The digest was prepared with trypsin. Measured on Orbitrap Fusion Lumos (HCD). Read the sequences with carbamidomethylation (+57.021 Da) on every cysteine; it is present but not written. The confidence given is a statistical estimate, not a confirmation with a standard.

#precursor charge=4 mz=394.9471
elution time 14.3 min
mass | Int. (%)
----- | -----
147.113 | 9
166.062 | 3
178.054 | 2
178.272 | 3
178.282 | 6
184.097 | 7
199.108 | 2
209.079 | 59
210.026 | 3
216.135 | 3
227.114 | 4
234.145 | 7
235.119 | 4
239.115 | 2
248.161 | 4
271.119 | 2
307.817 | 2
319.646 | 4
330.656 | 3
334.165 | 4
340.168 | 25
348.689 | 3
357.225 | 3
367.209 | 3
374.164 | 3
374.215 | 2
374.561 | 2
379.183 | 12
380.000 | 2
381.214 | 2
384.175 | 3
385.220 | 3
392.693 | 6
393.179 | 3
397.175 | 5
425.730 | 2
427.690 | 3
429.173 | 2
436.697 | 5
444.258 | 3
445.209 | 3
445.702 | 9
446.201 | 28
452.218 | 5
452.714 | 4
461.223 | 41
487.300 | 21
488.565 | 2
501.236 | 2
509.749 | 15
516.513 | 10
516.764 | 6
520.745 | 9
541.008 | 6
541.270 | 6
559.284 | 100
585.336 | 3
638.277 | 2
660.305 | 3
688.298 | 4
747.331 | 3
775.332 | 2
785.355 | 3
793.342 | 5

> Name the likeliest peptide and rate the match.
LSRSDPHRCSFSK, firm

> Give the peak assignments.
ion	m/z
y1	147.113
y2	234.145
y3	381.214
y6++	392.693
y7++	461.223
y7+++	307.817
y8++	509.749
y8+++	340.168
y12+++	488.565
b3	357.225
b4	444.258
b5	559.284
y2-H2O	216.135
y6-NH3++	384.175
y7-H2O++	452.218
y7-NH3++	452.714
y8-NH3++	501.236
b5-H2O	541.270
int(PH)	235.119
int(SRSD)	446.201
int(PHRCSF)	785.355

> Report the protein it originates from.
AT-rich interactive domain-containing protein 5B (ARID5B, Q14865, Homo sapiens), residues 778 to 790.